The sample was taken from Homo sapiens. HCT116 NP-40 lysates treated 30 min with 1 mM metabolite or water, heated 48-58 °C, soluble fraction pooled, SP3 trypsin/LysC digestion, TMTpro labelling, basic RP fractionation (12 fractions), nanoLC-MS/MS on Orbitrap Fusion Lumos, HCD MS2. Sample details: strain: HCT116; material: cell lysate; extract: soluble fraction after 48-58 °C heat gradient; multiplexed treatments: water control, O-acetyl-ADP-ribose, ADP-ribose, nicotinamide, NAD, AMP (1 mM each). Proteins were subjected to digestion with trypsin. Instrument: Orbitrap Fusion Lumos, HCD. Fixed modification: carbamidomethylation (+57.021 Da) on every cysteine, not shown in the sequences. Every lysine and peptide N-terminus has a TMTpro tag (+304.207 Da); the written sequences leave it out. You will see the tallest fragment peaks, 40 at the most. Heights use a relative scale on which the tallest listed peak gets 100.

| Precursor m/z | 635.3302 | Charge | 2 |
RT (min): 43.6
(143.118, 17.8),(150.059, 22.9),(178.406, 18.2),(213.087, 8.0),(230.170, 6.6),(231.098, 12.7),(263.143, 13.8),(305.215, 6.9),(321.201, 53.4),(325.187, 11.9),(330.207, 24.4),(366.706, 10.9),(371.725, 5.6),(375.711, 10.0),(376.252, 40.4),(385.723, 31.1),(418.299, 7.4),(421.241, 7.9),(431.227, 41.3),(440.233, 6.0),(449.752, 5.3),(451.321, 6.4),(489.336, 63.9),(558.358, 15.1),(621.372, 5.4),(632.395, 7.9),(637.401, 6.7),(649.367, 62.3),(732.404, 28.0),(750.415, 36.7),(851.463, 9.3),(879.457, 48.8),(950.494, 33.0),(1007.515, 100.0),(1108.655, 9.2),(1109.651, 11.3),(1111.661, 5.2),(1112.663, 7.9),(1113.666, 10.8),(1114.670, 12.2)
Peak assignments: b7 1007.515; b2 489.336; b3 649.367; b5 879.457; b1 376.252; b4 750.415; b6 950.494; b4-H2O 732.404; y1 150.059; y2 263.143; TE internal 231.098; a5 851.463; TE-H2O internal 213.087; intact tag 305.215; a3 621.372
Candidates, best first: {"AICTEAGLM": "almost certain"}
Formula: C47[13C]7H93N11[15N]2O17S2; Monoisotopic mass: 1268.6429 Da; Intensity explained: 58%; Bonds covered: 8 of 8; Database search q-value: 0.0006; Taxon: Homo sapiens; Neutral mass: 1268.646 Da; Order taken from the database: none